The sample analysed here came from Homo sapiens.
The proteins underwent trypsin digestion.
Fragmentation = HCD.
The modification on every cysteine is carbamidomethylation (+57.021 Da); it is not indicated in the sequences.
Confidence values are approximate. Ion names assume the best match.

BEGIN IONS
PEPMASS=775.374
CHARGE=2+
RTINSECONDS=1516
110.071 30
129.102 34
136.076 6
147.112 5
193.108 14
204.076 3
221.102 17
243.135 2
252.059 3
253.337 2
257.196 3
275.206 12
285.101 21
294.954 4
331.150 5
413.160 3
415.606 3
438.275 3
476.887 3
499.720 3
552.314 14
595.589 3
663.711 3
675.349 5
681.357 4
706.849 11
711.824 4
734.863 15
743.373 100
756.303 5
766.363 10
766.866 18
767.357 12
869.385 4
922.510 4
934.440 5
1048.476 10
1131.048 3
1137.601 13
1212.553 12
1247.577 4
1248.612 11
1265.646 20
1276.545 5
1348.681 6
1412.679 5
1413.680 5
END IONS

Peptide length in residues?
It has 12 residues.

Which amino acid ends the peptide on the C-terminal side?
K, that is, lysine.

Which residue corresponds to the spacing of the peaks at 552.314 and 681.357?
gap=129.043; residue=glutamate (E); residue mass=129.043

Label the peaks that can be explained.
110.071  immonium H
129.102  y1-H2O+
136.076  immonium Y
147.112  y1+
221.102  b2-CH4SO+
243.135  LE internal
257.196  y2-H2O+
275.206  y2+
285.101  b2+
413.160  b3+
438.275  y3+
499.720  b8++
552.314  y4+
681.357  y5+
706.849  y11++
743.373  prec-CH4SO++
756.303  b6+
766.363  prec-H2O++
766.866  prec-NH3++
869.385  b7+
922.510  y7+
934.440  b8-CH4SO+
1048.476  b9-CH4SO+
1137.601  y9+
1248.612  y10-NH3+
1265.646  y10+
1348.681  y11-CH4SO+
1412.679  y11+
1413.680  y11+ isotope

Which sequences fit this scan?
HM(+15.99)QSQQLENYKK 99%

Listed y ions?
y1, y2, y3, y4, y5, y7, y9, y10 and y11.

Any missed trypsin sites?
Missed sites: 1, after K11.

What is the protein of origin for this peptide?
Dysbindin (DTNBP1, Q96EV8), residues 149 to 160.

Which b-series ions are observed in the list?
b2, b3, b6, b7 and b8.